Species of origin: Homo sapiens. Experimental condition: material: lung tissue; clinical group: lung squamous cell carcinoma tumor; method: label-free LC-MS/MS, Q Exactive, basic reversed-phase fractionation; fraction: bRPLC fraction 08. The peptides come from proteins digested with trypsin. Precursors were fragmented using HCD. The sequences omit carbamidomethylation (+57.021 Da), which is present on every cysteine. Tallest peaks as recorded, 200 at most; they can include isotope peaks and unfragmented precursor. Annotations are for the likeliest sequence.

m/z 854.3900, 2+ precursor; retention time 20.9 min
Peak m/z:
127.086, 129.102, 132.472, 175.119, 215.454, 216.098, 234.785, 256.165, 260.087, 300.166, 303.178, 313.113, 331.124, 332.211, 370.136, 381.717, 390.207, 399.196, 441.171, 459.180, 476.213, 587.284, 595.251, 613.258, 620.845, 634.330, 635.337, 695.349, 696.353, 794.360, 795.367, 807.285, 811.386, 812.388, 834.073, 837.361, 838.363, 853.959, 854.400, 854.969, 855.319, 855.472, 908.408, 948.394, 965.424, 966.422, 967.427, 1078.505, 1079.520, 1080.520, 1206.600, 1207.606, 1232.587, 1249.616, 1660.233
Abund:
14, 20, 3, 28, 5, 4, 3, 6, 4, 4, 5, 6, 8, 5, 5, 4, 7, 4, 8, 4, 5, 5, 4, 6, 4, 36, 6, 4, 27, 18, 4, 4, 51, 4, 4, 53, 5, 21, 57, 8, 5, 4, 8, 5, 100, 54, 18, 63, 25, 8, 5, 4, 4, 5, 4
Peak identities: 175.119 -> y1; 303.178 -> y2; 390.207 -> y3; 634.330 -> y5; 794.360 -> y6; 908.408 -> y7; 965.424 -> y8; 1078.505 -> y9; 1249.616 -> y10; 216.098 -> b3; 331.124 -> b4; 459.180 -> b6; 948.394 -> y8-NH3; 1232.587 -> y10-NH3; 313.113 -> b4-H2O; 370.136 -> b5-H2O; 441.171 -> b6-H2O; 613.258 -> b7-NH3; 854.400 -> p++; 260.087 -> internal GSD; 300.166 -> internal GAK[Carbamyl]; 635.337 -> y5 isotope; 795.367 -> y6 isotope; 966.422 -> y8 isotope; 967.427 -> y8 2nd isotope
Best hit: AGSDGAK[Carbamyl]IGNCPFSQR, probable, 90%
Modified residues: carbamylation on K7 | Molecular formula: C69H110N24O25S | Calculated mass: 1706.7795 Da | Precursor error: -8.2 ppm | Measured neutral mass: 1706.765 Da